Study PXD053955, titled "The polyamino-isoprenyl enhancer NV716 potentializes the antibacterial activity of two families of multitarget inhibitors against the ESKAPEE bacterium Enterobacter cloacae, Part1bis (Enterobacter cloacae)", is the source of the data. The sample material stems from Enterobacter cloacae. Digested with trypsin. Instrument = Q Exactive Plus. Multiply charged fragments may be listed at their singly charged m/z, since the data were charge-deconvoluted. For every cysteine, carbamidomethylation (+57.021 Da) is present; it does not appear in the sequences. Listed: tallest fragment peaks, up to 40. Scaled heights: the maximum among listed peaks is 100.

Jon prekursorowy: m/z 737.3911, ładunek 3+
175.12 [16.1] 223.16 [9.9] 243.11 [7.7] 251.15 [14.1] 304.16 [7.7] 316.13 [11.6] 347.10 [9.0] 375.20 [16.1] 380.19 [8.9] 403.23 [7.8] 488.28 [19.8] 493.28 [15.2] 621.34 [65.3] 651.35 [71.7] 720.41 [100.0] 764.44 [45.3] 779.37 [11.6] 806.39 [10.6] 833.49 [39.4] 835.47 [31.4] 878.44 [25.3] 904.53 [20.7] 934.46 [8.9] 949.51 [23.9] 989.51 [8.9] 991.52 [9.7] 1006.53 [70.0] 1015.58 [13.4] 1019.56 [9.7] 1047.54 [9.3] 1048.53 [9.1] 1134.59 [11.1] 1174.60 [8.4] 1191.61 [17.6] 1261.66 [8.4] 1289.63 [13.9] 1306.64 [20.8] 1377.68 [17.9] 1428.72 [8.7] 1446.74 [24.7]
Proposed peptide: HIEIQVLADGQGNAIYLAER (prob. 0.99)
Molecular formula: C97H156N28O31; Precursor mass error: +1.1 ppm; Explained intensity: 84%; Cleavages seen: 18 of 19; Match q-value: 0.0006; Measured neutral mass: 2209.151 Da
Peak annotations:
m/z 175.12: y1
m/z 223.16: a2
m/z 243.11: int(GQG)
m/z 251.15: b2
m/z 304.16: y2
m/z 375.20: y3
m/z 380.19: b3
m/z 488.28: y4
m/z 493.28: b4
m/z 621.34: b5
m/z 651.35: y5
m/z 720.41: b6
m/z 764.44: y6
m/z 833.49: b7
m/z 835.47: y7
m/z 904.53: b8
m/z 949.51: y8
m/z 989.51: y9-NH3
m/z 1006.53: y9
m/z 1019.56: b9
m/z 1134.59: y10
m/z 1174.60: y11-NH3
m/z 1191.61: y11
m/z 1261.66: b12
m/z 1306.64: y12
m/z 1377.68: y13
m/z 1428.72: b14-H2O
m/z 1446.74: b14